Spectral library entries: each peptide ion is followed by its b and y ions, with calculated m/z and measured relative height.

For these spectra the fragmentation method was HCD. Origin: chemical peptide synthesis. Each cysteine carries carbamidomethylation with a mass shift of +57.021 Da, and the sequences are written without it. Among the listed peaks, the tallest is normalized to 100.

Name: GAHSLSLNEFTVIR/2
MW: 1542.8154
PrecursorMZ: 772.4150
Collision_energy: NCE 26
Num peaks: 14
175.119 23 y1
266.125 48 b3
353.157 43 b4
466.241 34 b5
553.273 14 b6
635.388 16 y5
666.357 12 b7
708.386 100 y12^2+
743.904 10 y13^2+
878.473 23 y7
991.557 24 y8
1078.589 85 y9
1191.673 30 y10
1278.705 76 y11

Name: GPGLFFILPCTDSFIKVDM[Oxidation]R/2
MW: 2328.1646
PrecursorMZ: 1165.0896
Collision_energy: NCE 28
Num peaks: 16
322.154 36 y2
325.187 9 b4
437.181 9 y3
472.255 23 b5
536.250 9 y4
619.324 27 b6
664.345 9 y5
732.408 59 b7
742.847 9 y12^2+
799.389 5 y13^2+
845.492 73 b8
929.466 9 y15^2+
1003.000 14 y16^2+
1011.529 14 y8
1484.687 100 y12
1597.771 23 y13

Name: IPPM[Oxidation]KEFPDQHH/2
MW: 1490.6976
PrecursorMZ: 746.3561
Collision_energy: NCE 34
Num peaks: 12
156.077 100 y1
211.144 28 b2
293.136 14 y2
421.194 14 y3
592.761 8 y9^2+
633.274 33 y5
641.288 26 y10^2+
689.814 93 y11^2+
780.342 24 y6
909.385 6 y7
1037.480 11 y8
1281.568 35 y10

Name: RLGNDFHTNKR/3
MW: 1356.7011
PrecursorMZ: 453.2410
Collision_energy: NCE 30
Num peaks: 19
175.119 20 y1
259.656 1 y4^2+
270.192 1 b2
278.646 1 b5^2+
303.214 2 y2
328.185 32 y5^2+
401.720 46 y6^2+
417.257 11 y3
420.709 9 b7^2+
441.257 7 b4
471.233 4 b8^2+
518.305 64 y4
544.765 3 y9^2+
556.284 100 b5
592.302 5 b10^2+
601.307 4 y10^2+
655.363 16 y5
703.352 30 b6
840.411 1 b7